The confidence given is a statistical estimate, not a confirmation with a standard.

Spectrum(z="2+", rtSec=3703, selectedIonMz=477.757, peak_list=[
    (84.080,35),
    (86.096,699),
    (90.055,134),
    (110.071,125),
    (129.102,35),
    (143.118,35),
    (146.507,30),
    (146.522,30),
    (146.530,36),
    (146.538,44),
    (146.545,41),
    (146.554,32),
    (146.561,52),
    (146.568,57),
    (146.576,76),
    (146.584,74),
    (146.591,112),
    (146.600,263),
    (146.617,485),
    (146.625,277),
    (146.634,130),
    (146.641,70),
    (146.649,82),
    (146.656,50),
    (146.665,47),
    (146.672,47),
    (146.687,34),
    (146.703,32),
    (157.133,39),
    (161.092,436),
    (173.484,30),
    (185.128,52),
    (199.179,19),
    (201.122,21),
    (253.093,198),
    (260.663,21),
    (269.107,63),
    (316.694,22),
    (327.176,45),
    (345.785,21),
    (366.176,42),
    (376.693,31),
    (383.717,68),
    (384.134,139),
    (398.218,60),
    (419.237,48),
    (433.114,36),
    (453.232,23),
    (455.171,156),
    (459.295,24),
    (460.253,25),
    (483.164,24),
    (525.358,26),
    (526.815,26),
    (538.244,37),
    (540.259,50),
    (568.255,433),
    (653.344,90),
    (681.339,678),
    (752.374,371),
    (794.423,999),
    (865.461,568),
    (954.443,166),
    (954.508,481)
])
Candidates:
- IAMHDIIAA - 98%
Theoretical neutral mass: 953.5004 Da; Share of listed intensity explained: 67%; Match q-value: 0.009; Protein: DNA-dependent protein kinase catalytic subunit (PRKDC, P78527); Protein positions: 1301-1309; Order taken from the database: I1-A2, M3-H4
Fragment ions:
90.06  y1
161.09  y2
185.13  b2
453.23  b4
568.26  b5
681.34  b6
794.42  b7
865.46  b8
752.37  y7-H2O
376.69  y7-H2O++
157.13  a2
540.26  a5
653.34  a6
954.51  precursor
253.09  int. HD
269.11  int. MH
366.18  int. HDI
384.13  int. MHD
455.17  int. AMHD
86.10  Imm-L/I
110.07  Imm-H

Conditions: The sample was sourced from Homo sapiens. Conditions of this sample: run type: fraction series; strain: SK-N-MC expressing HLA-A*02:01; material: cells; health: Ewing sarcoma; treatment: untreated; extract: HLA class I peptides (bb7.2 immunoprecipitation); fraction: 10. Keep in mind that nobody digested this sample with a protease before measuring it. Measurements were performed with Orbitrap Fusion as the instrument.